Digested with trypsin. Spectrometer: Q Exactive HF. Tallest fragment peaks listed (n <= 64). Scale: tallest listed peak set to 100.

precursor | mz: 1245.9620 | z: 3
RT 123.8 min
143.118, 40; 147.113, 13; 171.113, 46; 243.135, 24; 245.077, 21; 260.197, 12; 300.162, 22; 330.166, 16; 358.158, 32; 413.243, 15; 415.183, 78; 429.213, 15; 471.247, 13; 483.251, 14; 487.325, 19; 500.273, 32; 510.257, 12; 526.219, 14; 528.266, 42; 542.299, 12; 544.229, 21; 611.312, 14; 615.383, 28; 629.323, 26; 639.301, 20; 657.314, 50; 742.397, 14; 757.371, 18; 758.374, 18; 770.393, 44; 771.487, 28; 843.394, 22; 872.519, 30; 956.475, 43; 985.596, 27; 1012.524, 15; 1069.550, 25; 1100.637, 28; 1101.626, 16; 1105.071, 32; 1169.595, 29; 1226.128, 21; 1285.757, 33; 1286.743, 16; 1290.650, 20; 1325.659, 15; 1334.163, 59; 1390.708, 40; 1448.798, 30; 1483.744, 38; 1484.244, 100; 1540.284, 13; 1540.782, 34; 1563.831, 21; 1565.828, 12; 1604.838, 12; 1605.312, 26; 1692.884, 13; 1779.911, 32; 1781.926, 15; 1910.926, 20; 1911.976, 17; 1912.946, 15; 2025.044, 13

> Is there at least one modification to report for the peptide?
No modification to report.

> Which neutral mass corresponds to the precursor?
3734.864 Da; that is (m/z − 1.00728) times 3.

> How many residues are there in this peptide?
Number of residues: 33.

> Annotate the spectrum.
147.113 y1+ +K | 260.197 y2+ +I | 487.325 y4+ +NL | 615.383 y5+ +Q | 872.519 y8+ +TGV | 985.596 y9+ +L | 1100.637 y10+ +D | 1285.757 y12+ +GK | 1448.798 y13+ +Y | 1563.831 y14+ +D | 1692.884 y15+ +E | 1779.911 y16+ +S | 1012.524 y18++ +LM | 1105.071 y20++ +GQ | 1169.595 y21++ +E | 1226.128 y22++ +I | 1290.650 y23++ +E | 1334.163 y24++ +S | 1390.708 y25++ +L | 1483.744 y26++ +W | 1540.284 y27++ +L | 171.113 b2+ +GL | 415.183 b4+ +ED | 528.266 b5+ +I | 657.314 b6+ +E | 770.393 b7+ +L | 956.475 b8+ +W | 1069.550 b9+ +L | 542.299 y10-NH3++ | 1325.659 y24-NH3++ | 510.257 b5-H2O+ | 639.301 b6-H2O+ | 143.118 a2+ | 500.273 a5+ | 742.397 a7+ | 243.135 int. LE | 245.077 int. ED | 330.166 int. LSE | 358.158 int. LED | 429.213 int. ELW | 471.247 int. LEDI | 1484.244 y26++ isotope | 1540.782 y27++ isotope

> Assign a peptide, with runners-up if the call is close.
GLEDIELWLSEIEGQLMSEDYGKDLTGVQNLIK - near certain

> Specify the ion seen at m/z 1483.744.
m/z 1483.744 is y26++: the last 26 residues (WLSEIEGQLMSEDYGKDLTGVQNLIK), charge 2+.

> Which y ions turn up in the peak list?
y1, y2, y4, y5, y8, y9, y10, y12, y13, y14, y15, y16, y18, y20, y21, y22, y23, y24, y25, y26 and y27.

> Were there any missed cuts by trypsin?
The count is 1, after K23.

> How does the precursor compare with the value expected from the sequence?
Expected m/z 1245.9606; deviation +1.1 ppm.